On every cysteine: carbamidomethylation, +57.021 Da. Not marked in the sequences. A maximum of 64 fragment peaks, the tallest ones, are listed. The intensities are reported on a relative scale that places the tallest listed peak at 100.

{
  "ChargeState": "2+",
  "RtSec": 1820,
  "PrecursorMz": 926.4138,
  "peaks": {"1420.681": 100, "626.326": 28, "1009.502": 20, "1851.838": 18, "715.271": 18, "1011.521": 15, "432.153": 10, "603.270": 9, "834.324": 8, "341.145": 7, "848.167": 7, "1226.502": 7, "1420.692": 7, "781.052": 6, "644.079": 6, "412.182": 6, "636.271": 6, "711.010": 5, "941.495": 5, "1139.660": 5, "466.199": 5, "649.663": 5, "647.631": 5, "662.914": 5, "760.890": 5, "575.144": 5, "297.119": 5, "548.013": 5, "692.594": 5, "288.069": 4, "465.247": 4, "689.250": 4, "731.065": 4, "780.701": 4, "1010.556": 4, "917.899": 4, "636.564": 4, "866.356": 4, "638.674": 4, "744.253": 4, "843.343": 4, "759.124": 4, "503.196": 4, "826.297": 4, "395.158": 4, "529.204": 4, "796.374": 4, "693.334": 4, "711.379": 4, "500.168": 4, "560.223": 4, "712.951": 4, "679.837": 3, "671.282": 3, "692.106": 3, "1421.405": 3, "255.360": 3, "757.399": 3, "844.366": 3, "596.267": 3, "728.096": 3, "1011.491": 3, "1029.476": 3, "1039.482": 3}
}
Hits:
* GDCVPGEQPSAQPEPQR, probability 0.90
Molecular formula: C75H118N24O29S | Explained intensity: 44% | Measured neutral mass: 1850.813 Da
Annotated peaks: 1420.68 y13, 626.33 y5, 1009.50 y9, 715.27 b7, 432.15 b4, 1226.50 b12, 412.18 internal-PGEQ, 917.90 precursor-NH3++, 826.30 b8-NH3, 529.20 b5, 596.27 internal-PGEQPS

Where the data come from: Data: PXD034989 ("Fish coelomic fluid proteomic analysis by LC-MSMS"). Enzymatic digestion was performed using trypsin. Instrument = timsTOF Pro.